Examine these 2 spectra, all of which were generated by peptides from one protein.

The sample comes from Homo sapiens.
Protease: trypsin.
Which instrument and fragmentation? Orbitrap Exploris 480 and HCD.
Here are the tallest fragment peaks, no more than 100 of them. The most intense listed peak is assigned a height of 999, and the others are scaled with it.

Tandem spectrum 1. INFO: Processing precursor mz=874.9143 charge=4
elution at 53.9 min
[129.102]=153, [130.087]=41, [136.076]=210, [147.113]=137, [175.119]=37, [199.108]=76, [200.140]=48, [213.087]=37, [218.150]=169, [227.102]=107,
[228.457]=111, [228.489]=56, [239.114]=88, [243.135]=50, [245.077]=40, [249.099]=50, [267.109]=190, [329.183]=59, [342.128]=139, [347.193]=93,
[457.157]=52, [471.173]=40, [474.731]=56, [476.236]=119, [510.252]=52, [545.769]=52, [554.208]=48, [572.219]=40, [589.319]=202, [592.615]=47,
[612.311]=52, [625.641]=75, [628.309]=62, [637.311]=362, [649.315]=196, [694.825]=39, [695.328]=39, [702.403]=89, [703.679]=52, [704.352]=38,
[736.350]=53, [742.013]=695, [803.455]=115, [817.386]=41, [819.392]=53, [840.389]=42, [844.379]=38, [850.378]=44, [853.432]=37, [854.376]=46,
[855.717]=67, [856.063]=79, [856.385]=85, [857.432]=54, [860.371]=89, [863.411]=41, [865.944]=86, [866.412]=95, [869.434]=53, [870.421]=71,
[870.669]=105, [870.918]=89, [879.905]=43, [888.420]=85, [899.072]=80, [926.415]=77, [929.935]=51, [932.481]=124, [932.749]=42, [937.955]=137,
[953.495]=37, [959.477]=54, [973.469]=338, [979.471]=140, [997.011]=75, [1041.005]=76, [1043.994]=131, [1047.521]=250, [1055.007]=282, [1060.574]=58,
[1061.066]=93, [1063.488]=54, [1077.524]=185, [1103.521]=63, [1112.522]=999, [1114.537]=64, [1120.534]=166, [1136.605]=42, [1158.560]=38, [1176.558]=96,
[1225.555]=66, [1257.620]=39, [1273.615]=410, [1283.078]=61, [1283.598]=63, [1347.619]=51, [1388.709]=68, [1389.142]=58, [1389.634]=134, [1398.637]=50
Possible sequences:
1. HEVERAPEAAAAEREEVAYDPEDETILEEAK - secure
Marked peaks:
147.113 y1
218.150 y2
347.193 y3
476.236 y4
589.319 y5
702.403 y6
803.455 y7
932.481 y8
1047.521 y9
1176.558 y10
1273.615 y11
637.311 y11++
694.825 y12++
1077.524 y29+++
1120.534 y30+++
267.109 b2
474.731 b8++
510.252 b9++
545.769 b10++
888.420 b16++
592.615 b16+++
937.955 b17++
625.641 b17+++
973.469 b18++
649.315 b18+++
1055.007 b19++
703.679 b19+++
1112.522 b20++
742.013 b20+++
1225.555 b22++
817.386 b22+++
1283.078 b23++
855.717 b23+++
1347.619 b24++
129.102 y1-H2O
130.087 y1-NH3
200.140 y2-H2O
329.183 y3-H2O
1158.560 y10-H2O
628.309 y11-H2O++
249.099 b2-H2O
704.352 b6-H2O
879.905 b16-NH3++
1103.521 b20-H2O++
239.114 a2
870.421 parent-H2O++++
870.669 parent-NH3++++
199.108 internal PE-CO
213.087 internal DP
227.102 internal PE
243.135 internal LE
245.077 internal ED
342.128 internal DPE
457.157 internal DPED
471.173 internal PEDE
572.219 internal PEDET
136.076 immonium Y
695.328 y12++ isotope
870.918 parent-NH3++++ isotope

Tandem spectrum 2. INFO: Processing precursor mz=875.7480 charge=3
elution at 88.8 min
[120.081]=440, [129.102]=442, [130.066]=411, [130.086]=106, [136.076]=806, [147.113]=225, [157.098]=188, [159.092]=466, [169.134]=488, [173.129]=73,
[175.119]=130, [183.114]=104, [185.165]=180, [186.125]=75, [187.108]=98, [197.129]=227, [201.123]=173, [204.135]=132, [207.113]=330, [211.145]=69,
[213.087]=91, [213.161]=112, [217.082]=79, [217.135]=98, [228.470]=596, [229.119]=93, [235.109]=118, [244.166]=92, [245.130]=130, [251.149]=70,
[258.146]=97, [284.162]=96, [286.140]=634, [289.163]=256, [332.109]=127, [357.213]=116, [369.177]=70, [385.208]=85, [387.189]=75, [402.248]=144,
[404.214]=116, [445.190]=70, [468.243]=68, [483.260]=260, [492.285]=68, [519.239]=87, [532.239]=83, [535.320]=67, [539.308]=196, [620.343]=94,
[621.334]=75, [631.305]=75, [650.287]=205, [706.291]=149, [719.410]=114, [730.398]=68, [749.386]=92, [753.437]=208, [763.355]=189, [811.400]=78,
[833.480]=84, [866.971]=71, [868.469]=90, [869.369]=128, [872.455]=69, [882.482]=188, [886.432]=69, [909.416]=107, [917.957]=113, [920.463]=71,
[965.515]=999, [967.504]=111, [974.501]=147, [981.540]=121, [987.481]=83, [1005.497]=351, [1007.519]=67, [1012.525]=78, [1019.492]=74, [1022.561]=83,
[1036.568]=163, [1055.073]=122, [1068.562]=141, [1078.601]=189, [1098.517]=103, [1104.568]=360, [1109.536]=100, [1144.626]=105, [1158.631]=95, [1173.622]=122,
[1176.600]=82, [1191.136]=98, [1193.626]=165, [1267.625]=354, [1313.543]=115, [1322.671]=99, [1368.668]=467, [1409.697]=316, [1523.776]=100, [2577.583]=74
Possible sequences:
1. AYPVSGCFDYLSEDLPDTIHIGGR - secure
Marked peaks:
175.119 y1
289.163 y3
402.248 y4
539.308 y5
753.437 y7
868.469 y8
965.515 y9
483.260 y9++
1078.601 y10
1193.626 y11
1322.671 y12
1409.697 y13
235.109 b2
1176.600 y11-NH3
207.113 a2
284.162 internal PVS
332.109 internal SED
445.190 internal LSED
120.081 immonium F
136.076 immonium Y

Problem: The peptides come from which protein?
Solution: Death-inducer obliterator 1 (DIDO1, Q9BTC0).